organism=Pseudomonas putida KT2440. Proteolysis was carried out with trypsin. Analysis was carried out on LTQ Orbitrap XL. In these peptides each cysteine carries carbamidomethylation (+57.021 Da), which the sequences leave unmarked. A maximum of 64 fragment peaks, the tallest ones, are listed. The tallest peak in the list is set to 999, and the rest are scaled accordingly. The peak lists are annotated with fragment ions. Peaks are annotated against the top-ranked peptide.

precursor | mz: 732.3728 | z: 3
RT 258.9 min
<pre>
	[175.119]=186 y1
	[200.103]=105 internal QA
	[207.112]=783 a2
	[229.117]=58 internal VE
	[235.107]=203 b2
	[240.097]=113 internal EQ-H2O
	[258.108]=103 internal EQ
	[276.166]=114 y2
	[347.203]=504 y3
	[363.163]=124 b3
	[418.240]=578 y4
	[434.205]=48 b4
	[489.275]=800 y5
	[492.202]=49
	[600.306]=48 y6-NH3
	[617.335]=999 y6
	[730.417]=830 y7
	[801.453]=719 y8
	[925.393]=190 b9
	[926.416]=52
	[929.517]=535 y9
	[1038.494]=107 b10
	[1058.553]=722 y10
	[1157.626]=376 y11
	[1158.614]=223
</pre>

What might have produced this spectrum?
SFQASGFEAIVEQALQAAATR (99%)

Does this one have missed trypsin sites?
No.

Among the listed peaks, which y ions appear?
y1, y2, y3, y4, y5, y6, y7, y8, y9, y10 and y11.

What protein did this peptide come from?
Pyrroline-5-carboxylate reductase (proI, Q88CT5), residues 242 to 262.

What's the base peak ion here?
Assignment for m/z 617.335: y6, i.e. the last 6 residues (QAAATR), charge 1+.